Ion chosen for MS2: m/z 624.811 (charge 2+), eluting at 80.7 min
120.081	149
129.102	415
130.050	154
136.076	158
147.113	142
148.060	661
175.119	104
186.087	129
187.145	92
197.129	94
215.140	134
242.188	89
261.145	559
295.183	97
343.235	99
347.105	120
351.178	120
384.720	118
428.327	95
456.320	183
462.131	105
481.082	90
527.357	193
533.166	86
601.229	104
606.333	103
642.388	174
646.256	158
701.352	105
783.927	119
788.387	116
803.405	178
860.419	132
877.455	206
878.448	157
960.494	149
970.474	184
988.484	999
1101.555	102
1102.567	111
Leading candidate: KITIADC[Carboxymethyl]GQLE (99%)
Molecular formula: C52H89N13O20S; Calculated monoisotopic mass: 1247.6068 Da; Explained intensity: 63%; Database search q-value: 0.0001; Organism: Homo sapiens; Residues the ladder does not order: K1-I2
Ion assignments:
b9: 988.484
y1: 148.060
y2: 261.145
b5: 527.357
b9-H2O: 970.474
b4: 456.320
b7: 803.405
b6: 642.388
y1-H2O: 130.050
internal IT: 215.140
b8: 860.419
internal GQ: 186.087
internal C[Carboxymethyl]GQ: 347.105
b10 isotope: 1102.567
internal DC[Carboxymethyl]GQ: 462.131
b10: 1101.555
b3: 343.235
a4: 428.327
internal IT-H2O: 197.129
internal IT-CO: 187.145
b2: 242.188

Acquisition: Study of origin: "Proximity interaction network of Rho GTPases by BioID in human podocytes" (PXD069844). The sample was obtained from Homo sapiens. The sample: material: immortalized podocytes, streptavidin pulldown; treatment: BioID bait Rac1; genotype: nucleotide-free mutant. The peptides result from digestion with trypsin. Note that the instrument was Orbitrap Fusion.